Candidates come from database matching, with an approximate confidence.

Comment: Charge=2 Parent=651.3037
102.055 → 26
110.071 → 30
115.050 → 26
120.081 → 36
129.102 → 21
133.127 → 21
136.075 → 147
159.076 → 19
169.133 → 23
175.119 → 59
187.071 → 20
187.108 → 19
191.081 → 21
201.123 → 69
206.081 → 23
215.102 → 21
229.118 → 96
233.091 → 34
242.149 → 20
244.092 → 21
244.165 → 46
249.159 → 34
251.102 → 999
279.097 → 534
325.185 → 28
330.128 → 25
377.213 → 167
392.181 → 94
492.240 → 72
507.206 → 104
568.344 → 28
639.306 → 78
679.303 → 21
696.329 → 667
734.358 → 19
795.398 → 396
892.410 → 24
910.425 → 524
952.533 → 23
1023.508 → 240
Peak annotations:
imm. F	120.081
imm. Y	136.075
y1	175.119
int. DV-CO	187.108
int. LD-CO	201.123
int. DV	215.102
int. LD	229.118
a2	251.102
b2	279.097
y3	377.213
b3	392.181
y4	492.240
b4	507.206
y5	639.306
y6-NH3	679.303
y6	696.329
y7	795.398
y8-H2O	892.410
y8	910.425
y9	1023.508
Putative peptide: DYLDVGFDTTR (confidence 99%)
Mods: none
Molecular formula: C57H84N14O21
Precursor error: -0.5 ppm
Explained intensity: 90%
Backbone bonds with an ion: 8 of 10
From protein: Collagen alpha-3(VI) chain (COL6A3, P12111)
Position in protein: 1260-1270
Neutral mass: 1300.593 Da
Residues the ladder does not order: D1-Y2

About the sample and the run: The sample was prepared from Homo sapiens. The sample: strain: HCA2-hTert; material: primary fibroblasts; genotype: wild type; treatment: heavy SILAC labeling (13C6 Arg, 13C6 Lys); time: 4 days of labeling; medium: SILAC MEM with 15% dialyzed FBS; setting: confluent quiescent culture; fraction: 3. Fragmentation technique: HCD.